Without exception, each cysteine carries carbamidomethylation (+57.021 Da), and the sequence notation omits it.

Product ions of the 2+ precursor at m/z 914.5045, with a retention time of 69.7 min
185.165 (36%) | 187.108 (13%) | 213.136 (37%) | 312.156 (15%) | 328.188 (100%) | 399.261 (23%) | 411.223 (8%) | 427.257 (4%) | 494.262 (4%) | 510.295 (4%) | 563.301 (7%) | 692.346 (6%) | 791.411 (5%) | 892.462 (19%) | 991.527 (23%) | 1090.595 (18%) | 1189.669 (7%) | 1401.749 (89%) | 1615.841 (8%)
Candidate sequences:
- LVDVPDVVVTVELSDTK (high)
Mods: none
Error: +3.7 ppm
Matched intensity: 87%
Bond coverage: 10 of 16
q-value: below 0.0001
Protein: Beta sliding clamp (dnaN, Q57G09)
Location: 237-253
Species: Brucella abortus
Order taken from the database: L1-V2, P5-D6, L13-K17
Ions assigned: 563.301 -> y5; 692.346 -> y6; 791.411 -> y7; 892.462 -> y8; 991.527 -> y9; 1090.595 -> y10; 1189.669 -> y11; 1401.749 -> y13; 1615.841 -> y15; 328.188 -> b3; 427.257 -> b4; 185.165 -> a2; 399.261 -> a4; 312.156 -> internal DVP; 411.223 -> internal VDVP; 510.295 -> internal PDVVV

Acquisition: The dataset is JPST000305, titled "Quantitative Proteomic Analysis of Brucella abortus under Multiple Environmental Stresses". Sample source (organism): Brucella abortus. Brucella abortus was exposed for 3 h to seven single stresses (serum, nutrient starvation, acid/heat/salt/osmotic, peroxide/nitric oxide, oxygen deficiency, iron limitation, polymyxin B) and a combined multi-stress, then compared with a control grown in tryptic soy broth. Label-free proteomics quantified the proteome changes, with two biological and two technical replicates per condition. Conditions of this sample: strain: 104-M; material: cells. Protease for the digest: trypsin. These spectra were measured on Q Exactive.